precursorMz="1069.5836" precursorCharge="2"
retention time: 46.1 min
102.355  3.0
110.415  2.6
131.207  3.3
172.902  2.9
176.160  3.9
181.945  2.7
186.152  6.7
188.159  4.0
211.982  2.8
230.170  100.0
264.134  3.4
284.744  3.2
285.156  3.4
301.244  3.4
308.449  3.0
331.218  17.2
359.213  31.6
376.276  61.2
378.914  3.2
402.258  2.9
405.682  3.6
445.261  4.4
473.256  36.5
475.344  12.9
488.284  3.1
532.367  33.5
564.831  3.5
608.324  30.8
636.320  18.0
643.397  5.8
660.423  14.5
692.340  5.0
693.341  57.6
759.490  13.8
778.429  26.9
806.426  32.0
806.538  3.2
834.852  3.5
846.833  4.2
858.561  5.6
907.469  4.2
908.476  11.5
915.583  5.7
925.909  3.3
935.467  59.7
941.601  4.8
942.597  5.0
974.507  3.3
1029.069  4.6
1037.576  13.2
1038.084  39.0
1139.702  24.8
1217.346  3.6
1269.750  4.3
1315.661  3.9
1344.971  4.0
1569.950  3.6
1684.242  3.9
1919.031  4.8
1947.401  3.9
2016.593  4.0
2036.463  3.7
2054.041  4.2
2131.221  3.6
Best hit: (tmt)-ENYGIEPTM(ox)VVQGVK(tmt)
Confidence: near certain
Molecular formula: C89[13C]8H158N20[15N]2O29S
Calculated monoisotopic mass: 2137.1495 Da
Share of listed intensity explained: 76%
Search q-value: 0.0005
From protein: Ubiquitin-like modifier-activating enzyme 6 (Uba6, Q8C7R4)
Position in protein: 977-991
Species: Mus musculus
Measured neutral mass: 2137.153 Da
Peak assignments: 230.170 cleaved tag, 376.276 y1, 935.467 b6, 693.341 b4, 473.256 b2, 532.367 y3, 806.426 b5, 359.213 b1, 608.324 a3, 778.429 a5, 1139.702 y9-CH4SO, 636.320 b3, 331.218 a1, 660.423 y4, 759.490 y5, 1037.576 prec-CH4SO++, 475.344 y2, 643.397 y4-NH3, 858.561 y6, 942.597 y7-CH4SO iso1, 941.601 y7-CH4SO, 445.261 a2, 907.469 a6, 285.156 internal VQG

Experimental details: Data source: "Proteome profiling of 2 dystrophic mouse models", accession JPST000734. The specimen is from Mus musculus. The sample: strain: C57BL/6 background; material: tibialis anterior muscle; health: mixed: healthy and Duchenne muscular dystrophy models; time: 80 weeks of age; multiplexed genotypes: wild type, mdx, mdx52 (3 mice each); fraction: IEF fraction 48. The enzyme used for digestion was trypsin. The spectra come from Q Exactive, and fragmentation was by HCD.